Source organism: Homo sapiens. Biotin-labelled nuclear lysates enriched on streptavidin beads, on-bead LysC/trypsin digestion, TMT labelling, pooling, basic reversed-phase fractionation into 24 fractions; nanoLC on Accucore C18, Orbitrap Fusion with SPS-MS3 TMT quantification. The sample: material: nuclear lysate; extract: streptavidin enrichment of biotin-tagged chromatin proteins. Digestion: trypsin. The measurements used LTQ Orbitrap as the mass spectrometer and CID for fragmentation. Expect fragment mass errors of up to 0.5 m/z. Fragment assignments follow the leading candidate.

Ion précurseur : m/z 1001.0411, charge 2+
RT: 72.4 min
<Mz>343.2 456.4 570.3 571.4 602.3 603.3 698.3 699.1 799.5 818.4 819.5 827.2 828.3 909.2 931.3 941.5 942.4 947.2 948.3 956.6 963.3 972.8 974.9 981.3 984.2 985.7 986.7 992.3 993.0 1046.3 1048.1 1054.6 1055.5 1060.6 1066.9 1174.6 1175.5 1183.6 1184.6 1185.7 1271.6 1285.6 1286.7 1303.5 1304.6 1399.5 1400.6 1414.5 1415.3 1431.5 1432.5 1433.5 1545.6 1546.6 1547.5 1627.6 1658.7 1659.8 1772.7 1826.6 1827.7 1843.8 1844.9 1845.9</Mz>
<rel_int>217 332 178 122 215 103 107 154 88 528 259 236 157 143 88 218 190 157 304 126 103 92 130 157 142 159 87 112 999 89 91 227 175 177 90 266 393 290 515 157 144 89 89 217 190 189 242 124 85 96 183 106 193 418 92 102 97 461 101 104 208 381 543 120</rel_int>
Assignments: 602.3 is y5, 818.4 is y7, 1060.6 is y9, 1174.6 is y10, 1303.5 is y11, 1431.5 is y12, 1545.6 is y13, 1658.7 is y14, 343.2 is b1, 456.4 is b2, 570.3 is b3, 698.3 is b4, 941.5 is b6, 1054.6 is b7, 1183.6 is b8, 1285.6 is y11-H2O, 799.5 is a5, 992.3 is precursor-H2O^2+, 993.0 is precursor-NH3^2+, 603.3 is y5 isotope, 819.5 is y7 isotope, 1055.5 is b7 isotope, 1304.6 is y11 isotope
Likeliest peptide: [TMT6plex]-LLNQENIESELNSLR, 0.99
Modified residues: a TMT 6/10/11-plex tag on the N-terminus; Chemical formula: C82[13C]4H146N23[15N]O30; Explained intensity: 42%; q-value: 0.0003; Protein: Centromere-associated protein E (CENPE, Q02224); Location: 490-504; Residues whose order the peaks leave open: S9-E10, L11-R15